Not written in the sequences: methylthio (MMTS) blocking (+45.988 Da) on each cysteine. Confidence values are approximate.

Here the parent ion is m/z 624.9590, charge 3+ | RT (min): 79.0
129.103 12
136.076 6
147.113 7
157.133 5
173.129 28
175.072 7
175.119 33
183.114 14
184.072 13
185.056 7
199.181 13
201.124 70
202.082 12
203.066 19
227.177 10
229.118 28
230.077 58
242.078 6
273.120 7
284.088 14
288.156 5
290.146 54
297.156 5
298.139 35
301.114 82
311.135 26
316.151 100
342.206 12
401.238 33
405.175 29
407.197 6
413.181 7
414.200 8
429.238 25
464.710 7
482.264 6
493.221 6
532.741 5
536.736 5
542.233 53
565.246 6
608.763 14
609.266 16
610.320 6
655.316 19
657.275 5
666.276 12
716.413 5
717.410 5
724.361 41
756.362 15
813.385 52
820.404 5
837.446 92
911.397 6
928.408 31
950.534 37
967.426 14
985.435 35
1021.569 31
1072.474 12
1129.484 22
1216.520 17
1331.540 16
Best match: ISDILDSGSGN[Deamidated]GTIHDDR
Confidence in the match: very high, 99%
Explained intensity: 70%
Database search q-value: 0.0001
Species: Saccharomyces cerevisiae
Residues the ladder does not order: I1-S2
Fragment assignments: 173.129 (a(2)) | 175.072 (int(SD-CO)) | 175.119 (y(1)) | 183.114 (b(2)-H2O) | 184.072 (int(GSG-H2O)) | 185.056 (int(SD-H2O)) | 199.181 (int(IL-CO)) | 201.124 (b(2)) | 202.082 (int(GSG)) | 203.066 (int(SD)) | 227.177 (int(IL)) | 229.118 (int(DI)) | 230.077 (int(GN[Deamidated]G)) | 273.120 (y(2)-NH3) | 288.156 (a(3)) | 290.146 (y(2)) | 298.139 (b(3)-H2O) | 316.151 (b(3)) | 342.206 (int(DIL)) | 401.238 (a(4)) | 405.175 (y(3)) | 407.197 (y(7)²⁺) | 429.238 (b(4)) | 464.710 (y(8)²⁺) | 493.221 (y(9)²⁺) | 536.736 (y(10)²⁺) | 542.233 (y(4)) | 565.246 (y(11)²⁺) | 608.763 (y(12)²⁺) | 609.266 (y(12)²⁺ isotope) | 655.316 (y(5)) | 657.275 (y(13)-H2O²⁺) | 666.276 (y(13)²⁺) | 756.362 (y(6)) | 813.385 (y(7)) | 928.408 (y(8)) | 967.426 (y(9)-H2O) | 985.435 (y(9)) | 1072.474 (y(10)) | 1129.484 (y(11)) | 1216.520 (y(12)) | 1331.540 (y(13))

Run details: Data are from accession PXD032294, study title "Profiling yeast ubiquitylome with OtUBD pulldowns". The sample was taken from Saccharomyces cerevisiae. enzyme=trypsin. Instrument used: Q Exactive.